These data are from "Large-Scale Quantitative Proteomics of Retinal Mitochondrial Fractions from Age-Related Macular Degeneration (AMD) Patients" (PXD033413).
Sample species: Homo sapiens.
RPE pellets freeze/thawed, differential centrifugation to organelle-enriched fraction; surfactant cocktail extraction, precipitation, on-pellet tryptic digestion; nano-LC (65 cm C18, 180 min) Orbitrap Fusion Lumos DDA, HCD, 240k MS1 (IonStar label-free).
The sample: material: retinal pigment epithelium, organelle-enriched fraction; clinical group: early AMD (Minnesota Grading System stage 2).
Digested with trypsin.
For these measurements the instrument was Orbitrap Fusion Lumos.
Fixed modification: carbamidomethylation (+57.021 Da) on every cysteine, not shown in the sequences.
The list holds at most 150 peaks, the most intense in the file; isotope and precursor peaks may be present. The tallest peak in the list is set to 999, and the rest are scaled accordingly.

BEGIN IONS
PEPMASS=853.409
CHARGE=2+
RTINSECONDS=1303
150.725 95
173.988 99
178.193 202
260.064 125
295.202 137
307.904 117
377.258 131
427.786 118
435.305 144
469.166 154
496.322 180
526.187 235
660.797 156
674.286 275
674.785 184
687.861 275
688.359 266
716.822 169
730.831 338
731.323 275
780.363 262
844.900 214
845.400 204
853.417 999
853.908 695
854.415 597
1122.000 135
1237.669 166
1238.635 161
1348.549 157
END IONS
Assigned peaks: 853.417 parent++ | 730.831 b(13)++ | 674.286 b(12)++ | 687.861 y(12)++ | 688.359 y(12)++ M+1 | 780.363 b(14)++ | 526.187 b(5) | 844.900 parent-NH3++ | 845.400 parent-NH3++ M+1 | 674.785 b(12)++ M+1 | 496.322 y(4) | 1237.669 y(11) | 469.166 b(4)
Potential peptides:
  DTDHGPQNHHAHLVK	99%
Modified residues: none
Theoretical neutral mass: 1704.8081 Da
Matched intensity: 52%
Backbone bonds with an ion: 7 of 14
Protein match: Cytosolic 10-formyltetrahydrofolate dehydrogenase (ALDH1L1, O75891)
Residues: 743-757
Measured neutral mass: 1704.803 Da